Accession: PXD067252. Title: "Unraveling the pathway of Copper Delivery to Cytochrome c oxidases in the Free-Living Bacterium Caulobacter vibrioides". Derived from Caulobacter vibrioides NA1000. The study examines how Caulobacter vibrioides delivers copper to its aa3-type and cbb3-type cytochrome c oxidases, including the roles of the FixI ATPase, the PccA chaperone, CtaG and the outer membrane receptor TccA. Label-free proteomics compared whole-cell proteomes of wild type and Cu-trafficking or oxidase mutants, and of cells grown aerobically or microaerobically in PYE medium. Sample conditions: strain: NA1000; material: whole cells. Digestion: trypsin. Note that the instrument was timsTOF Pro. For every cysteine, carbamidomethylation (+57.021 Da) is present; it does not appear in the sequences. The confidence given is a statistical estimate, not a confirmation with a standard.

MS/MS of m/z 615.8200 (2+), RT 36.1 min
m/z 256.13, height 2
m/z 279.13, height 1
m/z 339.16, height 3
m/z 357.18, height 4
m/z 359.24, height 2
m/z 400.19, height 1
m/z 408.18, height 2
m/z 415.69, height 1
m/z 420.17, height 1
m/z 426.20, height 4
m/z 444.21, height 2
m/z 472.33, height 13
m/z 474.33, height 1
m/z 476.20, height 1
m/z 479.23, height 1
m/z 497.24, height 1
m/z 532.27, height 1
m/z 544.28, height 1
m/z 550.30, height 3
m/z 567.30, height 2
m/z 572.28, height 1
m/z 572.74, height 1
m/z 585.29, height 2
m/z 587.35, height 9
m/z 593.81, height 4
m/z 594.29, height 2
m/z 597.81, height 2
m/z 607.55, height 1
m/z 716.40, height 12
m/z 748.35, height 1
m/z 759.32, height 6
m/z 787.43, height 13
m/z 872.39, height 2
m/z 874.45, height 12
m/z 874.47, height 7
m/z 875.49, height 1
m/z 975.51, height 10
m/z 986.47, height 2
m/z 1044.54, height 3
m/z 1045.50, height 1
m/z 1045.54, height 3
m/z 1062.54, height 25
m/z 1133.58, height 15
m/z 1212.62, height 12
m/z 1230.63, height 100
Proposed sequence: PASTSAEDILAR 99%
PTMs: none
Precursor error: +0.2 ppm
Explained intensity: 81%
Protein match: Carbamoyl phosphate synthase small chain (carA, Q9A4J7)
Location: 229-240
Taxon: Caulobacter vibrioides
Observed mass: 1229.625 Da
Peptide ends: one end was not made by the enzyme
Residues whose order the peaks leave open: L10-R12
Ion assignments: 256.13 [b3], 339.16 [b4-H2O], 357.18 [b4], 359.24 [y3], 426.20 [b5-H2O], 444.21 [b5], 472.33 [y4], 497.24 [b6-H2O], 567.30 [y11++], 587.35 [y5], 716.40 [y6], 759.32 [b8], 787.43 [y7], 872.39 [b9], 874.47 [y8], 975.51 [y9], 1044.54 [y10-H2O], 1045.54 [y10-H2O iso1], 1062.54 [y10], 1133.58 [y11], 1230.63 [precursor]